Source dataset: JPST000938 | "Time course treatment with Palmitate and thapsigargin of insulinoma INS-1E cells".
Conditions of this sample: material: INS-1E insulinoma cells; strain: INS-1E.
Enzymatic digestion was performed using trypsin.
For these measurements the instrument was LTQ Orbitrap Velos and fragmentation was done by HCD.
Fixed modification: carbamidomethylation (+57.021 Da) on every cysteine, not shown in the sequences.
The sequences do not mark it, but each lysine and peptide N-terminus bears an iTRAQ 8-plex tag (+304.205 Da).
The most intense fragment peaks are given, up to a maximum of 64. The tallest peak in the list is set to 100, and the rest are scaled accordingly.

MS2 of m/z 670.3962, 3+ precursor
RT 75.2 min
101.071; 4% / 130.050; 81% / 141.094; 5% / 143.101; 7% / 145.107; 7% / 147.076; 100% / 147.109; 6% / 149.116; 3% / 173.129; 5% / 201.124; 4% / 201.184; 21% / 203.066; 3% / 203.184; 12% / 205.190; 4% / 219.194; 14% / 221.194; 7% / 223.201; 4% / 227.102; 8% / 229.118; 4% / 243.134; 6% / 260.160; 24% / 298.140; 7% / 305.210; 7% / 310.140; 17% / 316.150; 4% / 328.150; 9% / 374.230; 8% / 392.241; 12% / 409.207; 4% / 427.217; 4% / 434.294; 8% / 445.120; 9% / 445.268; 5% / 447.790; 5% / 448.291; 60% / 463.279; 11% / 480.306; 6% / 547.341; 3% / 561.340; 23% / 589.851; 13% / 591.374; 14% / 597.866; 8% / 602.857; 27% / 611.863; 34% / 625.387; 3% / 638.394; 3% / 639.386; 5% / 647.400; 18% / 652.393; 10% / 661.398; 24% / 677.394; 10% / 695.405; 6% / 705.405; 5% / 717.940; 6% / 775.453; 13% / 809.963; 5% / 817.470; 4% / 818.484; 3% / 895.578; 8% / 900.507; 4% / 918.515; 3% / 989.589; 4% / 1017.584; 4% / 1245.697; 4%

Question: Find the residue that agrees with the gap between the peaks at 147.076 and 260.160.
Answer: That is a gap of 113.084, so it matches leucine or isoleucine (L/I) (residue mass 113.084).

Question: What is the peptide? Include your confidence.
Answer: SAKPETVIDSLLQ (0.99)

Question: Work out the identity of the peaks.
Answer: 147.08 y1 | 130.05 y1-NH3 | 448.29 b3++ | 611.86 b6++ | 602.86 b6-H2O++ | 661.40 b7++ | 260.16 y2 | 561.34 b5++ | 310.14 int. PET-H2O | 775.45 b9++ | 392.24 b1 | 463.28 b2 | 652.39 b7-H2O++ | 328.15 int. PET | 895.58 b3 | 227.10 int. PE | 305.21 cleaved tag | 298.14 int. IDS-H2O | 717.94 b8++ | 243.13 y2-NH3 | 809.96 b10-H2O++ | 445.27 b2-H2O | 173.13 int. TV-CO | 101.07 imm(Q) | 427.22 int. PETV | 316.15 int. IDS | 229.12 int. ID | 201.12 int. TV | 203.07 int. DS

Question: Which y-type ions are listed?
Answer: y1 and y2.

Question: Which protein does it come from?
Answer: Kinesin-like protein (rCG_33740, A6HED4, Rattus norvegicus), residues 657 to 669.

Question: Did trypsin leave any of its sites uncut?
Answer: Missed cleavages: none.

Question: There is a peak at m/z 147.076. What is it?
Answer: At m/z 147.076 the ion is y1, which denotes the last residue (Q), charge 1+.